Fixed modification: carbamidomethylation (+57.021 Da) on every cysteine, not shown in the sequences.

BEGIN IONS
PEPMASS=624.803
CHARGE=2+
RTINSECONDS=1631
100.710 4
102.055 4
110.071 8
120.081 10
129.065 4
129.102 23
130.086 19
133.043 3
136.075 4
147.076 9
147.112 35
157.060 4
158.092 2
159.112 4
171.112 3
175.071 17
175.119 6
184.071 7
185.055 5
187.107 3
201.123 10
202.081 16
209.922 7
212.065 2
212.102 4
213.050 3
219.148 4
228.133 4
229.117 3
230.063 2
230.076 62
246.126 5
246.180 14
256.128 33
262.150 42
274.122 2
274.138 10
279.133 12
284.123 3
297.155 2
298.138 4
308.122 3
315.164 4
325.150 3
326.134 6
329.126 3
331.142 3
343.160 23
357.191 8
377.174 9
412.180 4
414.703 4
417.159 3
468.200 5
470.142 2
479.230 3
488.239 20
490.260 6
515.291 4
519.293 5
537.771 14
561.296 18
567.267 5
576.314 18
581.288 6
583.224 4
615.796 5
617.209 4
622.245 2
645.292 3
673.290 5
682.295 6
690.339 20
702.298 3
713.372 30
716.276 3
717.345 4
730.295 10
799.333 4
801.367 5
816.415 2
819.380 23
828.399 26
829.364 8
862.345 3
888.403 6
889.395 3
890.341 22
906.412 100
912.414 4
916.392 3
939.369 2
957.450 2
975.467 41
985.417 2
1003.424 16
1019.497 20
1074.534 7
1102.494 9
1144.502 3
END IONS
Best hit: SSVFDHGCIVK
Reliability: very strong, 99%
Modifications: only the fixed ones; Formula: C54H85N15O17S; Share of listed intensity explained: 44%; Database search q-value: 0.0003; Precursor neutral mass: 1247.591 Da; Order taken from the database: none
Peaks accounted for:
imm(H)	110.071
imm(F)	120.081
y1-H2O	129.102
y1-NH3	130.086
imm(C(cam))	133.043
a2	147.076
y1	147.112
b2-H2O	157.060
b2	175.071
y2	246.180
b3-H2O	256.128
b3	274.138
internal GCI	331.142
y6++	357.191
y7++	414.703
internal HGCI	468.200
internal DHGC	470.142
y8-H2O++	479.230
y8++	488.239
y4	519.293
y9++	537.771
y5	576.314
y10++	581.288
precursor-H2O++	615.796
a6	645.292
b6	673.290
y6	713.372
y7	828.399
a8	862.345
b8	890.341
y8-H2O	957.450
y8	975.467
b9-H2O	985.417
b9	1003.424
y9	1074.534
b10	1102.494

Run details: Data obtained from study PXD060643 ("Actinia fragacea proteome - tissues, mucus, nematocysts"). This sample is of Actinia fragacea origin. Sample conditions: extract: SDT buffer protein extract, trypsin digest. Enzyme: trypsin. Instrument: Q Exactive HF (fragmentation by HCD).